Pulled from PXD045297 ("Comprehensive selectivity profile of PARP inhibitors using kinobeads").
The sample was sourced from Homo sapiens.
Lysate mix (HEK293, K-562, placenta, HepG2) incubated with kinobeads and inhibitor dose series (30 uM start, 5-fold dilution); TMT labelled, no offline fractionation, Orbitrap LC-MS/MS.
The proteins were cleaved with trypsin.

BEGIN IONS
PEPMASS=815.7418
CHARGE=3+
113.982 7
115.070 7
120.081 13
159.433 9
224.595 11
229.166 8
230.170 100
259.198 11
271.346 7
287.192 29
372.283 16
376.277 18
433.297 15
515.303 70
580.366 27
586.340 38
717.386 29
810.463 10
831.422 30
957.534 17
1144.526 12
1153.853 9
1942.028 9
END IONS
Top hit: (tmt)-GIDAMNPSSRDDFTEFGK(tmt) (prob. 99%)
Mods: a TMT 6/10/11-plex tag on the N-terminus and a TMT 6/10/11-plex tag on K18; Molecular formula: C100[13C]8H167N25[15N]2O35S; Calculated mass: 2444.2048 Da; Mass error: -0.5 ppm; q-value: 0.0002; Source protein: Eukaryotic translation initiation factor 3 subunit J (EIF3J, O75822); Position in protein: 144-161; Observed mass: 2444.204 Da; Termini: one end was not made by the enzyme; Residues whose order the peaks leave open: I2-D3, P7-D12, T14-E15
Peak identities: y1 = 376.28, y2 = 433.30, y3 = 580.37, y5 = 810.46, y6 = 957.53, b1 = 287.19, b3 = 515.30, b4 = 586.34, b5 = 717.39, b6 = 831.42, a1 = 259.20, a2 = 372.28, imm. F = 120.08, intact tag = 230.17